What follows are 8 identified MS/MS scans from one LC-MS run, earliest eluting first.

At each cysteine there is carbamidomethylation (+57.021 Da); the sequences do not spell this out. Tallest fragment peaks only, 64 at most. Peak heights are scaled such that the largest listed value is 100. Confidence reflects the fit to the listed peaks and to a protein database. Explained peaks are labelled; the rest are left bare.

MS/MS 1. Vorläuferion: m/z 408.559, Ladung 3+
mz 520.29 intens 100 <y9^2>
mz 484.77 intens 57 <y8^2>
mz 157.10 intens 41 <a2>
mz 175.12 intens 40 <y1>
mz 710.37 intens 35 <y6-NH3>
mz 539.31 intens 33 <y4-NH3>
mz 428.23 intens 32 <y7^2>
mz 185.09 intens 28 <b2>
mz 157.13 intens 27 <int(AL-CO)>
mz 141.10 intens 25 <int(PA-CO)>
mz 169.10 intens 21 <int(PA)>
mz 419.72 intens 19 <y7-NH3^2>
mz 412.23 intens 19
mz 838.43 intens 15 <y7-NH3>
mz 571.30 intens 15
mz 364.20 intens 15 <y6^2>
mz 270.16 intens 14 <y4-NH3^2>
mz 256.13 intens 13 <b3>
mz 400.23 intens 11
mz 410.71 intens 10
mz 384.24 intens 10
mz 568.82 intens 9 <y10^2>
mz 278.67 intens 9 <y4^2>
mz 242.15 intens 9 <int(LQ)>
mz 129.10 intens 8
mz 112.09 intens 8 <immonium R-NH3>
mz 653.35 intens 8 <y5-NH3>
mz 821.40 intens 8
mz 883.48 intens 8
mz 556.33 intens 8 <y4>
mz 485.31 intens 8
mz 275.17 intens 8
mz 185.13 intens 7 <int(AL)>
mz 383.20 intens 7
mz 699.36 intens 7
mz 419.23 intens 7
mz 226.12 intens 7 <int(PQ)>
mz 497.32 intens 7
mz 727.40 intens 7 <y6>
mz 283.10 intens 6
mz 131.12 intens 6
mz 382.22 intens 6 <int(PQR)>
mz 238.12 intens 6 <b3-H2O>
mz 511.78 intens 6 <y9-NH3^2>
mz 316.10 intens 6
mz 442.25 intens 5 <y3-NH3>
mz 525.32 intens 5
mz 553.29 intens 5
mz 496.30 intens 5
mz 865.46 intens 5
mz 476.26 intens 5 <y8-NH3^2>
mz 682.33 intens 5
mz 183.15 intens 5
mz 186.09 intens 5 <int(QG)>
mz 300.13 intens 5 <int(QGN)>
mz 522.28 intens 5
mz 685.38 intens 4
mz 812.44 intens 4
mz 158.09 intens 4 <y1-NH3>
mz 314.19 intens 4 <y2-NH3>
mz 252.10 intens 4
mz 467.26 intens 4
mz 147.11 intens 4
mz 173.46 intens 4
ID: SPALQGNPQRR
ID confidence: very high
Formula: C50H86N20O16 | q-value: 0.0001 | Source protein: Small ribosomal subunit protein uS12 (rpsL, Q8RIL9) | Residues: 21-31

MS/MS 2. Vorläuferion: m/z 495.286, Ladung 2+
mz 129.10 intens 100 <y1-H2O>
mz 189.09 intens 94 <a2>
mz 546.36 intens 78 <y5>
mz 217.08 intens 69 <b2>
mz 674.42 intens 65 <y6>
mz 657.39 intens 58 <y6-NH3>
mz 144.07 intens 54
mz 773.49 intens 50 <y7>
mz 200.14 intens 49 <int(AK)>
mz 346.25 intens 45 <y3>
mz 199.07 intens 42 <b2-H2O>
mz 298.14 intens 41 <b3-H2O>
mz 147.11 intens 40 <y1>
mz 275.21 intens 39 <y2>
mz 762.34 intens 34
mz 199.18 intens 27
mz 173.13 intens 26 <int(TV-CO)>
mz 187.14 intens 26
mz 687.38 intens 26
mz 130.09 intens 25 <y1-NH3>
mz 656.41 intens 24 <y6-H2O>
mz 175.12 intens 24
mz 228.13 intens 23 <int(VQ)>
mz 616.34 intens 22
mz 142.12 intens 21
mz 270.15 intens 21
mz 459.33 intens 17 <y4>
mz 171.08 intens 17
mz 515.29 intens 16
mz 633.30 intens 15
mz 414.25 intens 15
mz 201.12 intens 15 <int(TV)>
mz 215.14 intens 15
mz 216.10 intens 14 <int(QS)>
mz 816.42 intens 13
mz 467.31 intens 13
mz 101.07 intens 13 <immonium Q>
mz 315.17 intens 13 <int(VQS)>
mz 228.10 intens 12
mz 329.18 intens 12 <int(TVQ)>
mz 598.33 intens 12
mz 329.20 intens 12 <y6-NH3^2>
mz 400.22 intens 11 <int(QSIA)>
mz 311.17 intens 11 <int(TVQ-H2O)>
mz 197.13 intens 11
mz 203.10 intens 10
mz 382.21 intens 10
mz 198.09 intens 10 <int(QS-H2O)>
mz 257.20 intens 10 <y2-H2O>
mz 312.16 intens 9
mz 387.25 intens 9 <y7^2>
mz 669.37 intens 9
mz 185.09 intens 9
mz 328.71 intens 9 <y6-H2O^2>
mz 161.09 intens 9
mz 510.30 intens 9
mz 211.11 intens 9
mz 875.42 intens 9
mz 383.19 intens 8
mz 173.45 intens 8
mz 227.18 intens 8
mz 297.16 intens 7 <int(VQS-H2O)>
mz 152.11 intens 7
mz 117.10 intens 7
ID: DTVQSIAKK
ID confidence: very high
Formula: C42H76N12O15 | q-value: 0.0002 | Source protein: Peptidase, M23 family (HMPREF0397_0565, D5RBI0) | Residues: 99-107

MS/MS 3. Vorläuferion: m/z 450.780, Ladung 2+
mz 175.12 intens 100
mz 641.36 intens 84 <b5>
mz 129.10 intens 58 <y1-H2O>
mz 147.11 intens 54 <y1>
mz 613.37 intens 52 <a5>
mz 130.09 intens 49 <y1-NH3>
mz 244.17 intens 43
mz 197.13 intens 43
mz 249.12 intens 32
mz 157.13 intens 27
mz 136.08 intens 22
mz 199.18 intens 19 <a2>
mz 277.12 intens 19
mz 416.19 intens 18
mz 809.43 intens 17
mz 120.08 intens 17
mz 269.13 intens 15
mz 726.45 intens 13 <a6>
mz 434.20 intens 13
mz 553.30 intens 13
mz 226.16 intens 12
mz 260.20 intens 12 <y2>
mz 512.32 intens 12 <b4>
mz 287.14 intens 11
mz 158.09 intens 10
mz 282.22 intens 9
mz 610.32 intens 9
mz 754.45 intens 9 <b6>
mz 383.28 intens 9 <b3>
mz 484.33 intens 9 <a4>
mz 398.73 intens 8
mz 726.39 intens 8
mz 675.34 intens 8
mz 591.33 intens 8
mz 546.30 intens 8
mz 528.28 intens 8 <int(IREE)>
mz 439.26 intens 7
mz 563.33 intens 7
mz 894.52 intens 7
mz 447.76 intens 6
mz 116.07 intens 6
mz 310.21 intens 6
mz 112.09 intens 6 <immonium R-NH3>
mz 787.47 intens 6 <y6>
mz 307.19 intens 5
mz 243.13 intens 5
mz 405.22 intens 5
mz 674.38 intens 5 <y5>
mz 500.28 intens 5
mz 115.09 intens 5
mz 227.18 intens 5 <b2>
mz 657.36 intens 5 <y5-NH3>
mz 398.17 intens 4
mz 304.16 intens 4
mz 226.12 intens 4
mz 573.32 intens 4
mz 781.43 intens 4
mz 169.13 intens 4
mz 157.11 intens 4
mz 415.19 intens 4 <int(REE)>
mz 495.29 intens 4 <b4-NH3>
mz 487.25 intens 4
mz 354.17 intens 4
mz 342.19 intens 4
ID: LIREEIK
ID confidence: very high
Formula: C40H73N11O12 | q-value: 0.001 | Source protein: TetR family transcriptional regulator (HMPREF0397_0081, D5RA46) | Residues: 117-123

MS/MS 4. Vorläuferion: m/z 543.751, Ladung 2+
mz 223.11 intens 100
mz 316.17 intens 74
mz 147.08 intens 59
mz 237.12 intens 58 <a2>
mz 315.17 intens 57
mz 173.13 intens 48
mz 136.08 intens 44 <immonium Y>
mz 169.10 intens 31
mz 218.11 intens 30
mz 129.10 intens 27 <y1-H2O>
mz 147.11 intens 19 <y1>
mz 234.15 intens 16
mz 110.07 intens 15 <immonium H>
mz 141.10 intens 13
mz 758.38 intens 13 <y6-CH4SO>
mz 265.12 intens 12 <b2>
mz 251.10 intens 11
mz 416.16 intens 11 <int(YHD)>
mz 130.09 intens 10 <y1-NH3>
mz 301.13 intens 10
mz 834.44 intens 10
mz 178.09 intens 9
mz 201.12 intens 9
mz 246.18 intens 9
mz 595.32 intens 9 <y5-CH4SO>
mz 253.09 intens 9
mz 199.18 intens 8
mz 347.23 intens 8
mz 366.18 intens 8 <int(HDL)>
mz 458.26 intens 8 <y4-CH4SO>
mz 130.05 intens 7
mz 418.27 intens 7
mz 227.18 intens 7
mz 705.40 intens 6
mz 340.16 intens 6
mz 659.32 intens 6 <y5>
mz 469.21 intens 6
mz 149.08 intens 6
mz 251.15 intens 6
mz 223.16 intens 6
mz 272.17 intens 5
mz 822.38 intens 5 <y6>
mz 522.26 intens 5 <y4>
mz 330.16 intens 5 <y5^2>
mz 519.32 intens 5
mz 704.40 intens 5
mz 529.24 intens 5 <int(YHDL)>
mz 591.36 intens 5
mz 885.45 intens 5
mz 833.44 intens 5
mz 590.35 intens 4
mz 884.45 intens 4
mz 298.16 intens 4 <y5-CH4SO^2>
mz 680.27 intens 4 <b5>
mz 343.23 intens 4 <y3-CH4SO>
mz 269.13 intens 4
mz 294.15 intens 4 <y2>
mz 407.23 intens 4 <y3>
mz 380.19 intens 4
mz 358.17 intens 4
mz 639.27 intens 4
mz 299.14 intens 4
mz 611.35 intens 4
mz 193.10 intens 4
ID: TYYHDLM(ox)K
ID confidence: very high
Formula: C49H71N11O15S | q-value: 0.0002 | Source protein: Polyribonucleotide nucleotidyltransferase (pnp, Q8RIA1) | Residues: 308-315

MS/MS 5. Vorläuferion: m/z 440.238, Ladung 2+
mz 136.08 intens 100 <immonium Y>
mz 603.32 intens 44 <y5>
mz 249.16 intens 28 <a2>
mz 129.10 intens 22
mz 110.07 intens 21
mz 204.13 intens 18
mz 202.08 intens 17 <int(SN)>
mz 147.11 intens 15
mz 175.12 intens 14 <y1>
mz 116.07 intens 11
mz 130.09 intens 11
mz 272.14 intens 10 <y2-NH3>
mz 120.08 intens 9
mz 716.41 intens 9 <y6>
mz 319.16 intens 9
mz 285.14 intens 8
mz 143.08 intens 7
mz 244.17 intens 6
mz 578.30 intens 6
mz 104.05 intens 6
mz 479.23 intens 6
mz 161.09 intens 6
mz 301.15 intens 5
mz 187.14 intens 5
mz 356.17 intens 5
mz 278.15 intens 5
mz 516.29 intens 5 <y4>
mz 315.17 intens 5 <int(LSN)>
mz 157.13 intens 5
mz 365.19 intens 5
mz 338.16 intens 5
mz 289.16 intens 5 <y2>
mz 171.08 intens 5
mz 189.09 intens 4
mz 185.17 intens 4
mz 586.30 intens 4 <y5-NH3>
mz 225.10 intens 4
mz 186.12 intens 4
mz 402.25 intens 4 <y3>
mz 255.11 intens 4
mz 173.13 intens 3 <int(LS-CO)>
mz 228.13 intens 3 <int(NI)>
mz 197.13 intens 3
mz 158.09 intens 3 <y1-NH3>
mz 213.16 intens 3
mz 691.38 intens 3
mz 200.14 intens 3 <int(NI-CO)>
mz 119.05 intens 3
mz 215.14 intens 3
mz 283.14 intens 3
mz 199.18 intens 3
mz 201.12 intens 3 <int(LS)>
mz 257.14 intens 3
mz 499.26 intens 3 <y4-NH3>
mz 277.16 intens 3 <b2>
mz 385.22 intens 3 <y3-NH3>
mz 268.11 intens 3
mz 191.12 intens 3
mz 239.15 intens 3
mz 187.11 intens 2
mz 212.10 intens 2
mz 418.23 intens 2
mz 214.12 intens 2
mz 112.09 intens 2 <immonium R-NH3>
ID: YLSNINR
ID confidence: very high
Formula: C38H62N12O12 | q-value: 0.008 | Source protein: Polyprenyl synthetase (HMPREF0397_1654, D5REL9) | Residues: 293-299

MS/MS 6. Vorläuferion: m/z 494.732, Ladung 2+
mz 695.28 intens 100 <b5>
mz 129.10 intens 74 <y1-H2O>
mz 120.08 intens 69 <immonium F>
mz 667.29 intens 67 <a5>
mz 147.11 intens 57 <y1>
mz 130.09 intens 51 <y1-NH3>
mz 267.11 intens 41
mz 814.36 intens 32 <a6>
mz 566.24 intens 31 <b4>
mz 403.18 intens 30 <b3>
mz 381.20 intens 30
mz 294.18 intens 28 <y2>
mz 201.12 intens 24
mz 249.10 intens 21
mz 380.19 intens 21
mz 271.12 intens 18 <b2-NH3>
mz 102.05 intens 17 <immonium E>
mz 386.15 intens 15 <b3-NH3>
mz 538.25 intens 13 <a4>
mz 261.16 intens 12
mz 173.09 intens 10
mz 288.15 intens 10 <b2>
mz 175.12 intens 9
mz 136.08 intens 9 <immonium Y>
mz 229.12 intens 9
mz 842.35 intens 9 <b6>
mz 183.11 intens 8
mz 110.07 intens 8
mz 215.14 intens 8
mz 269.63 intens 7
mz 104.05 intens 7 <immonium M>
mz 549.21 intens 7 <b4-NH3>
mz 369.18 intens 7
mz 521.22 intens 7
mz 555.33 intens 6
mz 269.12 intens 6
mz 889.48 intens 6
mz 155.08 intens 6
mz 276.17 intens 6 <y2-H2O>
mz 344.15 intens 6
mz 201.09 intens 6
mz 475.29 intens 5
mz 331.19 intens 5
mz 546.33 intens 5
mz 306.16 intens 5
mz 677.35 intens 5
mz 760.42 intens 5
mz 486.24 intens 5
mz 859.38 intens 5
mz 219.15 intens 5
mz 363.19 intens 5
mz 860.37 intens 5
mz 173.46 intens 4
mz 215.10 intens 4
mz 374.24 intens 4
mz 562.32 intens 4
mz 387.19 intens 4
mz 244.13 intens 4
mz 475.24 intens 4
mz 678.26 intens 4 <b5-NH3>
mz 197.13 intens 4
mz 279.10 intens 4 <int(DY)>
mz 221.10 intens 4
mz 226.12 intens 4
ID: MRDYEFK
ID confidence: very high
Formula: C44H65N11O13S | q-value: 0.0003 | Source protein: Leucine--tRNA ligase (leuS, Q8RIQ3) | Residues: 1-7

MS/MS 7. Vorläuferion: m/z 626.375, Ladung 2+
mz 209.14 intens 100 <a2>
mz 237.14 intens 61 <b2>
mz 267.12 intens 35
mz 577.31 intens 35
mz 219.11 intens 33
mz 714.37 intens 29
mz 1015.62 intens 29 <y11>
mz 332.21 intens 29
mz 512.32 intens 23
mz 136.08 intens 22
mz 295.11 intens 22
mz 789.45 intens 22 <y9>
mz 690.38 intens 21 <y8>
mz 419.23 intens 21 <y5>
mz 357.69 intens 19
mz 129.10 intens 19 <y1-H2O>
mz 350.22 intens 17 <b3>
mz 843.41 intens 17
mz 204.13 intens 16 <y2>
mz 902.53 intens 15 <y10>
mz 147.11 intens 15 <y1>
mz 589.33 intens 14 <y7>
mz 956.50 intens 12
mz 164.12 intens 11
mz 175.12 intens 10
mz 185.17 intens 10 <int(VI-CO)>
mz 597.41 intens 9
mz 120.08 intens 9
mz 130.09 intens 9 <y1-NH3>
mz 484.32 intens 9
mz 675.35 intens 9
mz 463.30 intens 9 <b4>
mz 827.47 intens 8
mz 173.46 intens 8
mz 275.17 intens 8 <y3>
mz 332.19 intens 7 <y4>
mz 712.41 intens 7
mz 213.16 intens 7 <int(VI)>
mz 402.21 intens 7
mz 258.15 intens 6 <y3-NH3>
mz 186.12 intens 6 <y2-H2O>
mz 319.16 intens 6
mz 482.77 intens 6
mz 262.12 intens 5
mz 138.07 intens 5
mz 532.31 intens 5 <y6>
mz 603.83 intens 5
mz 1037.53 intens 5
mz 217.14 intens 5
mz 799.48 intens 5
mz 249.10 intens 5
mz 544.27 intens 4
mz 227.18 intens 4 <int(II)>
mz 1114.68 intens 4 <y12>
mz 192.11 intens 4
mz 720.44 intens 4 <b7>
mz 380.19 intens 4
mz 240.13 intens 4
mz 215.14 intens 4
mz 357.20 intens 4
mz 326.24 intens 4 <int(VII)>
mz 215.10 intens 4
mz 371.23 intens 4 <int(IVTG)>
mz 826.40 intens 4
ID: HVIIVTGLSGAGK
ID confidence: very high
Formula: C56H98N16O16 | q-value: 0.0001 | Source protein: Uncharacterized protein (HMPREF0397_0946, D5RCL1) | Residues: 5-17
Probable second peptide in the scan: YMLEHGTPFR (2+), giving y1 175.12, b2 295.11, y5 577.31, y6 714.37, y7 843.41, y8 956.50

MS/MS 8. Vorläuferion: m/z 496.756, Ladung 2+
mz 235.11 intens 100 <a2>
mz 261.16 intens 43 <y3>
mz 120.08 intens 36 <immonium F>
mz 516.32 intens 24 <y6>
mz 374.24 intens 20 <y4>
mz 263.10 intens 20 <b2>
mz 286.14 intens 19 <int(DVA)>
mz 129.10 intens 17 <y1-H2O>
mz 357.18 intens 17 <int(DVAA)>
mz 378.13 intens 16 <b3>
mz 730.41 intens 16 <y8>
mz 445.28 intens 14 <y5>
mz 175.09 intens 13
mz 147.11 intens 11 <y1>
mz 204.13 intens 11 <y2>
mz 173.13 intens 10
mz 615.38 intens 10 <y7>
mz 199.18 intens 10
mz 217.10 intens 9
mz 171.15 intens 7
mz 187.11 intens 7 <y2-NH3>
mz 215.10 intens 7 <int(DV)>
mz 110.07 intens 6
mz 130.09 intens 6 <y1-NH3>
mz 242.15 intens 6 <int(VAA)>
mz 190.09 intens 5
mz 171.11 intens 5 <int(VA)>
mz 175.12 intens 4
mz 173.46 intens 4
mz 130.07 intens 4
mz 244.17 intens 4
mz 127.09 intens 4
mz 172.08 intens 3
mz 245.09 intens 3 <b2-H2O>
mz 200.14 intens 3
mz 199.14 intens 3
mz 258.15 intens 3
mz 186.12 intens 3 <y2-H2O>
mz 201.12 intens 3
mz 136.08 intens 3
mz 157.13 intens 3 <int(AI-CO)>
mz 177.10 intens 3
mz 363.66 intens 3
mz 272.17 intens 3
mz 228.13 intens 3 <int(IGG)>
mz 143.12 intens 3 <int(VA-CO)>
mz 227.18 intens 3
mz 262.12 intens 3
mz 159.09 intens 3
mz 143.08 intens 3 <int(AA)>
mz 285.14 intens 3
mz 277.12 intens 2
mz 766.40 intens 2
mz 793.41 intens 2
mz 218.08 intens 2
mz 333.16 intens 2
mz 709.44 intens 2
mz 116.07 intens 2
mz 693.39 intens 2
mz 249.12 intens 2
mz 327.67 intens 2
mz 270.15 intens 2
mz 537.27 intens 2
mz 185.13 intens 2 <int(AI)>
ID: DFDVAAIGGK
ID confidence: very high
Formula: C44H69N11O15 | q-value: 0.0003 | Source protein: Phosphoribosylformylglycinamidine synthase (purL, D5RA32) | Residues: 778-787

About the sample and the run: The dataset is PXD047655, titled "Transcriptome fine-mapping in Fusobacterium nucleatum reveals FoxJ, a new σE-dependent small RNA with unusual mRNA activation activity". The biological source of the sample is Fusobacterium nucleatum subsp. nucleatum ATCC 23726. Recorded for this sample: strain: ATCC 23726; material: cells; genome: NZ_CP028109.1. The proteins had been digested by trypsin. Setup: Orbitrap Fusion, HCD.